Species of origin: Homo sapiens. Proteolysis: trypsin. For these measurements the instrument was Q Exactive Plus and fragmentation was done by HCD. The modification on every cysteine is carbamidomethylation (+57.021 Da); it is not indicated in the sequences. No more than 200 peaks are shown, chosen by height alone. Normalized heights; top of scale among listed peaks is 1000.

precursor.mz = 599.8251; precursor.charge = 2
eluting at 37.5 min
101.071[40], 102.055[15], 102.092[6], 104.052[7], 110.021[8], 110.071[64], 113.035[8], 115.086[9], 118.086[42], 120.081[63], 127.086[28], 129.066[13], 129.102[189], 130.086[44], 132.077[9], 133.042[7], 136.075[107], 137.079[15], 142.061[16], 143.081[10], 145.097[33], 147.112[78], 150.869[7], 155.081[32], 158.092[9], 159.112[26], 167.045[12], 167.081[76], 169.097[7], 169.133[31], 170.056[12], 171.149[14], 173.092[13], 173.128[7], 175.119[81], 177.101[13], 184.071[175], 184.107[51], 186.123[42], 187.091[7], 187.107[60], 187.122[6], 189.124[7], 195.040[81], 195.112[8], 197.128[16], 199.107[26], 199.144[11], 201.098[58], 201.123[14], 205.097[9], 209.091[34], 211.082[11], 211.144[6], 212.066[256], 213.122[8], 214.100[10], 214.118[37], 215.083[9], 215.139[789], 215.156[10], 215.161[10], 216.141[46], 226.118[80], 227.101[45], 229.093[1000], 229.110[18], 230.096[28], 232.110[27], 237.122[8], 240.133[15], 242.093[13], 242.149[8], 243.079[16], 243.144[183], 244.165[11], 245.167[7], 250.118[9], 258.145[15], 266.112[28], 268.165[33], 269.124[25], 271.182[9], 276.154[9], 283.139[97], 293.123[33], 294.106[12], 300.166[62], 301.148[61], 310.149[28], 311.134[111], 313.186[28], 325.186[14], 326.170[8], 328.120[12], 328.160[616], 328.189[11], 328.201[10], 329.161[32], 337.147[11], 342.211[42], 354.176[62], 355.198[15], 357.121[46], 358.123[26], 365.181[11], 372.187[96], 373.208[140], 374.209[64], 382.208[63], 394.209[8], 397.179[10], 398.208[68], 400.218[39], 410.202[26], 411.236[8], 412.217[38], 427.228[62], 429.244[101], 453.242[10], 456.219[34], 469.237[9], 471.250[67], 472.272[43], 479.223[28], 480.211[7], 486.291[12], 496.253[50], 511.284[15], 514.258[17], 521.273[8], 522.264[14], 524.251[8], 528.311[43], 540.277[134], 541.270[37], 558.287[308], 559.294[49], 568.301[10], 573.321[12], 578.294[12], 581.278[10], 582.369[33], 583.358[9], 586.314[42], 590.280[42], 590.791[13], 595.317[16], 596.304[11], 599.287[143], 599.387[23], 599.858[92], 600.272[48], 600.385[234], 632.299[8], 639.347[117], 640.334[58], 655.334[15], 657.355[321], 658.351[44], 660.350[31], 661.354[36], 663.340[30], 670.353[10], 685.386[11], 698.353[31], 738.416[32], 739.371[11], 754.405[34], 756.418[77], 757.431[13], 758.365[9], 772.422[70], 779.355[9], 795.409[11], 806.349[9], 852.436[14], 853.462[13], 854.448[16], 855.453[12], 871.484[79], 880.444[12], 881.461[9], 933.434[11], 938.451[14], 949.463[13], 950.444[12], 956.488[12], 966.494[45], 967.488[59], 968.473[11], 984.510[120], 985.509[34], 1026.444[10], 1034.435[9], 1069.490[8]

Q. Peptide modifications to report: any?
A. None to report.

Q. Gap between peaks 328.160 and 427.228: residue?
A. The gap amounts to 99.068; the matching residue is valine (V) at residue mass 99.068.

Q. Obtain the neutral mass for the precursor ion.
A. The neutral mass is 1197.636 Da, from (m/z − 1.00728) × 2.

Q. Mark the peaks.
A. 118.09 [y1 +V] | 215.14 [y2 +P] | 472.27 [y4 +KE] | 586.31 [y5 +N] | 685.39 [y6 +V] | 772.42 [y7 +S] | 871.48 [y8 +V] | 229.09 [b2 +NN] | 328.16 [b3 +V] | 427.23 [b4 +V] | 514.26 [b5 +S] | 984.51 [b9] | 197.13 [y2-H2O] | 326.17 [y3-H2O] | 568.30 [y5-H2O] | 754.41 [y7-H2O] | 211.08 [b2-H2O] | 212.07 [b2-NH3] | 310.15 [b3-H2O] | 311.13 [b3-NH3] | 410.20 [b4-NH3] | 496.25 [b5-H2O] | 595.32 [b6-H2O] | 596.30 [b6-NH3] | 966.49 [b9-H2O] | 967.49 [b9-NH3] | 201.10 [a2] | 300.17 [a3] | 159.11 [internal-VS-CO] | 169.10 [internal-VS-H2O] | 171.15 [internal-VV-CO] | 186.12 [internal-NV-CO] | 187.11 [internal-VS] | 199.11 [internal-EP-CO] | 199.14 [internal-VV] | 209.09 [internal-EP-H2O] | 214.12 [internal-NV] | 227.10 [internal-EP] | 240.13 [internal-KE-H2O] | 243.14 [internal-NK] | 258.15 [internal-KE] | 283.14 [internal-SVN-H2O] | 301.15 [internal-SVN] | 313.19 [internal-NVV] | 342.21 [internal-VNK] | 354.18 [internal-NKE-H2O] | 355.20 [internal-KEP] | 372.19 [internal-NKE] | 400.22 [internal-NVVS] | 429.24 [internal-SVNK] | 469.24 [internal-NKEP] | 102.06 [Imm-E] | 216.14 [y2 isotope] | 230.10 [b2 isotope] | 329.16 [b3 isotope] | 985.51 [b9 isotope]

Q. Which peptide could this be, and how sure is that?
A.
#1 NNVVSVNKEPV 0.99

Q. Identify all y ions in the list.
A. y1, y2, y4, y5, y6, y7 and y8.

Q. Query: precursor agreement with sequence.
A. The expected m/z is 599.8250, making the error +0.2 ppm.

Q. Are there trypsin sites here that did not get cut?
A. 1, on the C-terminal side of K8.